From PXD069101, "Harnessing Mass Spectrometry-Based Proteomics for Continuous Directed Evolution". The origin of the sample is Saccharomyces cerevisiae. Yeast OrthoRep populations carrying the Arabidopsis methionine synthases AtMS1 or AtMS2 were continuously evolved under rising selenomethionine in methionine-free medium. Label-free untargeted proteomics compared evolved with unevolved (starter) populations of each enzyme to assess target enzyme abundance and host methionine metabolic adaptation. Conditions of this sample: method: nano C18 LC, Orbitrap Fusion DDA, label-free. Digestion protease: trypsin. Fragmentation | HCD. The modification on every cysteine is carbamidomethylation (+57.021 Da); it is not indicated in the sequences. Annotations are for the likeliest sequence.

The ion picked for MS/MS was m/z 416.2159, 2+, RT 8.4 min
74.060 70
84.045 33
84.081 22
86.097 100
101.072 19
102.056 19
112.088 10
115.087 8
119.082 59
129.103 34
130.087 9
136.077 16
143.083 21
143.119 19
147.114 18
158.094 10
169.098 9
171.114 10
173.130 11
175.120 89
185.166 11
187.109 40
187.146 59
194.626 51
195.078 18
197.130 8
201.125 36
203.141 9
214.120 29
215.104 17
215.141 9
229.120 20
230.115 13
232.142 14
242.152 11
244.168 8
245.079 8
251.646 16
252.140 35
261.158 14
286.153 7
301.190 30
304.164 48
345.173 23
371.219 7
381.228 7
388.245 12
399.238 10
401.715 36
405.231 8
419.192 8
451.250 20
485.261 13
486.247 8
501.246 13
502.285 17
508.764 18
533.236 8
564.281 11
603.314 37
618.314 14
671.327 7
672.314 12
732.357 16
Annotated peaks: imm(E-18) at 84.045; imm(L/I) at 86.097; imm(E) at 102.056; imm(R-17) at 112.088; y1-17 at 158.094; y1 at 175.120; a2 at 201.125; b2 at 229.120; y2-18 at 286.153; y2 at 304.164; y3 at 419.192; y5 at 603.314; y6 at 732.357
Candidate: VEALDER
Match probability: 0.98
Alternative assignments: -
Molecular formula: C34H58N10O14; Theoretical neutral mass: 830.4134 Da; Precursor error: +4.6 ppm; Explained intensity: 31%; Bonds covered: 5 of 6; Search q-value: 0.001; Protein: Adenylosuccinate lyase (ADE13, Q05911); Protein positions: 216-222